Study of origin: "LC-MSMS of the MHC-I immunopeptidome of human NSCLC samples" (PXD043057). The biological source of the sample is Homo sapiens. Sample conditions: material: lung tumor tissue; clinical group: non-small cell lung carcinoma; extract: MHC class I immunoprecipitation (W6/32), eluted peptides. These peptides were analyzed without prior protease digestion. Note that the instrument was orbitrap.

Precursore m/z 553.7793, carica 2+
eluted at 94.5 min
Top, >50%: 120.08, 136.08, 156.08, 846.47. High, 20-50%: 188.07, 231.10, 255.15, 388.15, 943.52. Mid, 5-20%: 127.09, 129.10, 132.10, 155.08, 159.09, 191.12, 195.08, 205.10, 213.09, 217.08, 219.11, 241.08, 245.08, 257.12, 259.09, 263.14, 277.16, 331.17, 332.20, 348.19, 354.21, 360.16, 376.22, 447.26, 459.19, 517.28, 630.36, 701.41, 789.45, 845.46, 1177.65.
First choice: EEFALYVVH
Confidence: 0.99
Modifications: none; Chemical formula: C53H75N11O15; Precursor error: -0.3 ppm; Share of listed intensity explained: 63%; Bond coverage: 6 of 8; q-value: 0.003; From protein: Ras association domain-containing protein 2 (RASSF2, P50749); Protein positions: 219-227; Organism: Homo sapiens; Measured neutral mass: 1105.544 Da; Stretches of unproven order: F3-A4
Interpreted peaks: 156.08: y1+, 255.15: y2+, 354.21: y3+, 517.28: y4+, 630.36: y5+, 259.09: b2+, 241.08: b2-H2O+, 388.15: b3-H2O+, 459.19: b4-H2O+, 231.10: a2+, 191.12: int. FA-CO, 219.11: int. FA, 263.14: int. YV, 277.16: int. LY, 332.20: int. FAL, 348.19: int. ALY, 376.22: int. LYV, 447.26: int. ALYV, 120.08: F immonium, 136.08: Y immonium